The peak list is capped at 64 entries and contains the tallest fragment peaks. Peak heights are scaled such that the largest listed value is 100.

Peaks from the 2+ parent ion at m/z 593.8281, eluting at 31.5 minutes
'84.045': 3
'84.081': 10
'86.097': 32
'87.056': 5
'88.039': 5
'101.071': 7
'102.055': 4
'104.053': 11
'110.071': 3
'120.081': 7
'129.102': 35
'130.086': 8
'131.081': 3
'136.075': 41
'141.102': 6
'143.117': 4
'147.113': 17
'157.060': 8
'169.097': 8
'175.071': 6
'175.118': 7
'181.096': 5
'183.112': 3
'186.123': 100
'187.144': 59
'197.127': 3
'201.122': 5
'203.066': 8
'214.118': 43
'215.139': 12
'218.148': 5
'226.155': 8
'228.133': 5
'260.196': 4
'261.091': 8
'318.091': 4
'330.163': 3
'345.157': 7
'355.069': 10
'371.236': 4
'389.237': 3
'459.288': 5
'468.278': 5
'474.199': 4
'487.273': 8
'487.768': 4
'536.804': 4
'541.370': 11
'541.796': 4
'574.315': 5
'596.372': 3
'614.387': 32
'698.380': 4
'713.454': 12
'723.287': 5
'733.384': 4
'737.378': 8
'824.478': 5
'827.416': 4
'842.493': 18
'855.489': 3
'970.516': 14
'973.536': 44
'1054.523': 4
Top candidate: NVMEVPKLEK
Match confidence: almost certain, 99%
Modifications: none; Theoretical neutral mass: 1185.6427 Da; Matched intensity: 59%; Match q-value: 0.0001; Neutral mass: 1185.642 Da
Matched peaks:
'84.045': 3 "immonium E-H2O"
'84.081': 10 "immonium K-NH3"
'86.097': 32 "immonium L/I"
'87.056': 5 "a(1)"
'88.039': 5 "none"
'101.071': 7 "none"
'102.055': 4 "immonium E"
'104.053': 11 "immonium M"
'110.071': 3 "none"
'120.081': 7 "none"
'129.102': 35 "y(1)-H2O"
'130.086': 8 "y(1)-NH3"
'131.081': 3 "none"
'136.075': 41 "none"
'141.102': 6 "none"
'143.117': 4 "none"
'147.113': 17 "y(1)"
'157.060': 8 "none"
'169.097': 8 "none"
'175.071': 6 "none"
'175.118': 7 "none"
'181.096': 5 "none"
'183.112': 3 "none"
'186.123': 100 "a(2)"
'187.144': 59 "none"
'197.127': 3 "VP internal"
'201.122': 5 "none"
'203.066': 8 "none"
'214.118': 43 "b(2)"
'215.139': 12 "none"
'218.148': 5 "none"
'226.155': 8 "PK internal"
'228.133': 5 "none"
'260.196': 4 "none"
'261.091': 8 "ME internal"
'318.091': 4 "none"
'330.163': 3 "none"
'345.157': 7 "b(3)"
'355.069': 10 "none"
'371.236': 4 "none"
'389.237': 3 "y(3)"
'459.288': 5 "none"
'468.278': 5 "PKLE internal"
'474.199': 4 "b(4)"
'487.273': 8 "y(8)++"
'487.768': 4 "none"
'536.804': 4 "y(9)++"
'541.370': 11 "none"
'541.796': 4 "none"
'574.315': 5 "none"
'596.372': 3 "y(5)-H2O"
'614.387': 32 "y(5)"
'698.380': 4 "none"
'713.454': 12 "y(6)"
'723.287': 5 "none"
'733.384': 4 "none"
'737.378': 8 "none"
'824.478': 5 "y(7)-H2O"
'827.416': 4 "none"
'842.493': 18 "y(7)"
'855.489': 3 "none"
'970.516': 14 "none"
'973.536': 44 "y(8)"
'1054.523': 4 "none"

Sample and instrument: The peptides come from proteins digested with trypsin.